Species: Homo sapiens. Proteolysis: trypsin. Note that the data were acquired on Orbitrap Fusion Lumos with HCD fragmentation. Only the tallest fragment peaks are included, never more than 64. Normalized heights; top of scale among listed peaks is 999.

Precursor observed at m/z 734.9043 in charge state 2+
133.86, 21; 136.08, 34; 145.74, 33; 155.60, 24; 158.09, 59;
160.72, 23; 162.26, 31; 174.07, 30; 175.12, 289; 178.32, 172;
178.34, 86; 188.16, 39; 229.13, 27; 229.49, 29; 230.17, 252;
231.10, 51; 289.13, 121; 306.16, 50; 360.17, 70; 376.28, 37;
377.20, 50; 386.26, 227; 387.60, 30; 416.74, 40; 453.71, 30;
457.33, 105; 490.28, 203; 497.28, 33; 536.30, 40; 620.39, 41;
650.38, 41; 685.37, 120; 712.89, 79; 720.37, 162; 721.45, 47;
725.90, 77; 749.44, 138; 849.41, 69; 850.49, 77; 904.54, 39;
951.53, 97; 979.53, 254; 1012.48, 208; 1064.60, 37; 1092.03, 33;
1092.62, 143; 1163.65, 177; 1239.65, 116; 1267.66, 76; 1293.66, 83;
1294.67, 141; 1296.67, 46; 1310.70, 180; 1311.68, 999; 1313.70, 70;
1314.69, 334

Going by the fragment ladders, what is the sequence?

The 2+ precursor ion, m/z 734.9043, has neutral mass 1467.794 Da.

y series (read from the C-terminus; start 19.018, water plus a proton):
y1 175.12: +156.10 = R
y2 306.16: +131.04 = M
y3 377.20: +71.04 = A
y4 490.28: +113.08 = L/I
y6 720.37: +230.09 = possibly E + T, or M + V (order not shown)
y7 849.41: +129.04 = E
y8 1012.48: +163.07 = Y
Taking the last y ion from MH+ leaves 456.32 = possibly K(+229.16) + V (order not shown)

b ladder, starting at 1.007 for a proton, read from the N-terminus:
b2 457.33: +456.32 = possibly K(+229.16) + V (order not shown)
b3 620.39: +163.06 = Y
b4 749.44: +129.05 = E
b5 850.49: +101.05 = T
b6 979.53: +129.04 = E
b7 1092.62: +113.09 = L/I
b8 1163.65: +71.03 = A
(MH+ - H2O) less the final b ion: 287.14 = possibly M + R, or T + W (order not shown)

Putting the steps together: <gap 456.32>YETELAMR. This is not a full sequence. L is written for L/I.

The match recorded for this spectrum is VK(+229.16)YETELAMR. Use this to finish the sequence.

456.32: VK(+229.16), 456.326 by calculation
Total: 1467.796 Da calculated, 1467.794 Da from the precursor.

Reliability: 99%
Fragment ions:
175.12	y1 +R
306.16	y2 +M
377.20	y3 +A
490.28	y4 +L
720.37	y6 +TE
849.41	y7 +E
1012.48	y8 +Y
685.37	y9^2 +K(+229.16)
457.33	b2 +VK(+229.16)
620.39	b3 +Y
749.44	b4 +E
850.49	b5 +T
979.53	b6 +E
1092.62	b7 +L
1163.65	b8 +A
158.09	y1-NH3
289.13	y2-NH3
360.17	y3-NH3
416.74	b5-H2O^2
721.45	a4
951.53	a6
725.90	precursor-H2O^2
231.10	internal-ET
136.08	imm Y
230.17	cleaved tag